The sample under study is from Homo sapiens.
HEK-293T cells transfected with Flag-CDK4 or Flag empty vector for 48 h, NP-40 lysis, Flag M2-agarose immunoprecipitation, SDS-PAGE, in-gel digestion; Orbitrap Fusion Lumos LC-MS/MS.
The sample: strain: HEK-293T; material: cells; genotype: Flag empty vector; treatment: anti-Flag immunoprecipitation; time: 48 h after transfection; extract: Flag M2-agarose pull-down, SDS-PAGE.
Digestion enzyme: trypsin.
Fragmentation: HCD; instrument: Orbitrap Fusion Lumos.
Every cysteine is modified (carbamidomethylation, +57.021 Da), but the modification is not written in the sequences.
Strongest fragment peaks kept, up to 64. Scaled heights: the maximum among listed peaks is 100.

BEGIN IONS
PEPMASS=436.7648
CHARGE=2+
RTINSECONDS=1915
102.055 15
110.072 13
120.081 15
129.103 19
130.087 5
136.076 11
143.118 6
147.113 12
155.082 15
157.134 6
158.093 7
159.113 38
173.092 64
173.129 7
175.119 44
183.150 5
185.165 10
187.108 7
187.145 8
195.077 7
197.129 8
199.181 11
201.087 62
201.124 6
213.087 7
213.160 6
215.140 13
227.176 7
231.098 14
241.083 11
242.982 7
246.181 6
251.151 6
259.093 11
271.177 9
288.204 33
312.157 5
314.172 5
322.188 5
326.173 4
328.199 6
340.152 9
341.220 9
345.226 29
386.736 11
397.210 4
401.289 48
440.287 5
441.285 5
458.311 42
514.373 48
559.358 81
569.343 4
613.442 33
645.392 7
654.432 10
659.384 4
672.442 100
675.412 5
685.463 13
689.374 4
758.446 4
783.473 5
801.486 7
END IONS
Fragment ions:
175.119 y1
288.204 y2
345.226 y3
458.311 y4
559.358 y5
672.442 y6
801.486 y7
201.087 b2
314.172 b3
158.093 y1-NH3
271.177 y2-NH3
328.199 y3-NH3
441.285 y4-NH3
654.432 y6-H2O
783.473 y7-H2O
397.210 b4-H2O
173.092 a2
187.145 internal-LT-CO
197.129 internal-LT-H2O
215.140 internal-LT
102.055 imm(E)
Proposed peptide: AELTLGLR
Posterior probability: 99%
Other contenders: -
Chemical formula: C38H69N11O12
Calculated monoisotopic mass: 871.5127 Da
Mass error: +2.7 ppm
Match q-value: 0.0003
Protein: Smoothelin (SMTN, P53814)
Taxon: Homo sapiens